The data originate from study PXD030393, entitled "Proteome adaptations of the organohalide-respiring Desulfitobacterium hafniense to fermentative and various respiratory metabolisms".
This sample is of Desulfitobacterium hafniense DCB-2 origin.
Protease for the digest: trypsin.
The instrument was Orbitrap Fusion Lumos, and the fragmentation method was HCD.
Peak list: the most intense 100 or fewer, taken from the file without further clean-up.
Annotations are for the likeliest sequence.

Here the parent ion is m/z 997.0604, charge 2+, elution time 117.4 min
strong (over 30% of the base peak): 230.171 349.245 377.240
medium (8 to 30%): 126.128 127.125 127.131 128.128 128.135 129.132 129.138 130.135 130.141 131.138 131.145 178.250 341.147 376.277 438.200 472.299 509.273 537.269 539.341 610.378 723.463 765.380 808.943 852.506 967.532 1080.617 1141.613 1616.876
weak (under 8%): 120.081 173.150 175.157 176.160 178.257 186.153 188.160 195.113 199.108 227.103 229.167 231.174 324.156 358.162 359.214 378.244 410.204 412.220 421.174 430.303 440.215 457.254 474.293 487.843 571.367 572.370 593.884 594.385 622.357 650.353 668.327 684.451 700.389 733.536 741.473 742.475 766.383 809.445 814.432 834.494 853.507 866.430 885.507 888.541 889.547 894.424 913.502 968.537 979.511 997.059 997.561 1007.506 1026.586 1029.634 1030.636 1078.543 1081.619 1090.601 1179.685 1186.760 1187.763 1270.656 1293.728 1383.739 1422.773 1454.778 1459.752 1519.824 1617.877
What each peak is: Imm-F at 120.081 | reporter at 126.128 | reporter at 127.125 | reporter at 127.131 | reporter at 128.128 | reporter at 128.135 | reporter at 129.132 | reporter at 129.138 | reporter at 130.135 | reporter at 130.141 | reporter at 131.138 | reporter at 131.145 | internal PP at 195.113 | internal PE-CO at 199.108 | internal PE at 227.103 | cleaved tag at 230.171 | cleaved tag iso1 at 231.174 | internal PPE at 324.156 | internal PEN at 341.147 | a1 at 349.245 | internal LDE at 358.162 | y1 at 376.277 | b1 at 377.240 | b1 iso1 at 378.244 | internal PPEN at 438.200 | internal PENV at 440.215 | b2 at 474.293 | internal PPENV at 537.269 | y2 at 539.341 | y3 at 610.378 | internal PPENVL at 650.353 | internal PENVLD at 668.327 | b4 at 700.389 | y4 at 723.463 | y12 2+ at 808.943 | y12 2+ iso1 at 809.445 | b5 at 814.432 | y5-H2O at 834.494 | y5 at 852.506 | y5 iso1 at 853.507 | a6 at 885.507 | b6 at 913.502 | y6 at 967.532 | y6 iso1 at 968.537 | precursor 2+ at 997.059 | precursor 2+ iso1 at 997.561 | b7 at 1026.586 | y7 at 1080.617 | y7 iso1 at 1081.619 | b8 at 1141.613 | y8 at 1179.685 | b9 at 1270.656 | y9 at 1293.728 | b10 at 1383.739 | y10 at 1422.773 | b11 at 1454.778 | y11 at 1519.824 | y12 at 1616.876 | y12 iso1 at 1617.877
Best hit: (tmt)-FPPENVLDELAYK(tmt) (confidence 0.99)
Theoretical neutral mass: 1992.0974 Da; Precursor mass error: +4.4 ppm; Share of listed intensity explained: 80%; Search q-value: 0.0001; Source protein: Cytochrome c-type biogenesis protein CcsB (Dhaf_3357, B8G2M5); Position in protein: 182-194; Order not shown by the fragments: none